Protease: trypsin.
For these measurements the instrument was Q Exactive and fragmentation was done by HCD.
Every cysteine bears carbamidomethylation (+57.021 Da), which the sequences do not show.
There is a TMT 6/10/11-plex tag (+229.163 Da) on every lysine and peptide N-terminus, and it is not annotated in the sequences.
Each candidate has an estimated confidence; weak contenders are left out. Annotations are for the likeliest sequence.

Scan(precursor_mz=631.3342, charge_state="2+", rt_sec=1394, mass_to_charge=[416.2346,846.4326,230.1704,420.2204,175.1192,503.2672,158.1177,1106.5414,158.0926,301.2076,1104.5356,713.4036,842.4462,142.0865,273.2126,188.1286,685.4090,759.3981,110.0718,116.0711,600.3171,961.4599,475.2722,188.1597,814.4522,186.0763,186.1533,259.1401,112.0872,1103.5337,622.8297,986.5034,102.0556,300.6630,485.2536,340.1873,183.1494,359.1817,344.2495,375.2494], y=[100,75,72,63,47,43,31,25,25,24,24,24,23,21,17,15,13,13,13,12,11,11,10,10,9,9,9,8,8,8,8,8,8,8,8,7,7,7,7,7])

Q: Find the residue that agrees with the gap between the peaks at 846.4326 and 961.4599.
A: Taking the difference yields 115.0273, in agreement with aspartate (D), residue mass 115.0269.

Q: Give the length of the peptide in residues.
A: Number of residues: 10.

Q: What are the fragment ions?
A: 102.0556 Imm-E, 112.0872 Imm-R-NH3, 158.0926 y1-NH3+, 175.1192 y1+, 230.1704 whole tag, 259.1401 y2-NH3+, 273.2126 a1+, 301.2076 b1+, 340.1873 int. PLE, 416.2346 b2+, 420.2204 y4+, 475.2722 a3+, 485.2536 b3-H2O+, 503.2672 b3+, 600.3171 b4+, 685.4090 a5+, 713.4036 b5+, 759.3981 y7+, 814.4522 a6+, 842.4462 b6+, 846.4326 y8+, 961.4599 y9+, 986.5034 b8+

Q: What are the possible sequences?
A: ADSPLESGTR
ID confidence: confident